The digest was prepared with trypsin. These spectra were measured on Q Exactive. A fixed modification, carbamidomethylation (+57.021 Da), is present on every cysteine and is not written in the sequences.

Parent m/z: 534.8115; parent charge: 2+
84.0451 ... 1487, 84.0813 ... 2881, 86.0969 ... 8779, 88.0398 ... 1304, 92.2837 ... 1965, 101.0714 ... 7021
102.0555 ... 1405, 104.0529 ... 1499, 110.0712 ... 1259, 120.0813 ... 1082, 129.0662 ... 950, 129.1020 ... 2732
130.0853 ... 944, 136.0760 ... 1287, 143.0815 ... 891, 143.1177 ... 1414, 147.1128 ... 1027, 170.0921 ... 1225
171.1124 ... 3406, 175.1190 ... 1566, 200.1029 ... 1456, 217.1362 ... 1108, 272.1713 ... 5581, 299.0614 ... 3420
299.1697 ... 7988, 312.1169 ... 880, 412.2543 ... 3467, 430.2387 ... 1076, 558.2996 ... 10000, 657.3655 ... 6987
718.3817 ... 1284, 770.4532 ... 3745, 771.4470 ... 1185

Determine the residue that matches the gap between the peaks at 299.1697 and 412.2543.
They sit 113.0846 apart, and that matches leucine or isoleucine (L/I) (residue mass 113.0841).

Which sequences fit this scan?
VAQIVGAAPSR
Est. probability: 99%

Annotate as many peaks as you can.
y6 558.2996, Imm-L/I 86.0969, b3 299.1697, Imm-Q 101.0714, y7 657.3655, y8 770.4532, b4 412.2543, b2 171.1124, y1 175.1190, Imm-Q-NH3 84.0451, int AQ 200.1029, a2 143.1177, y4 430.2387, int GA 129.0662, int AA 143.0815

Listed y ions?
y1, y4, y6, y7 and y8.

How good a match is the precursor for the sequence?
The error is -0.3 ppm, given a calculated m/z of 534.8116.

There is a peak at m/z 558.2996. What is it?
For m/z 558.2996, the assignment is y6: the last 6 residues (GAAPSR), charge 1+.

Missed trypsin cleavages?
No missed sites.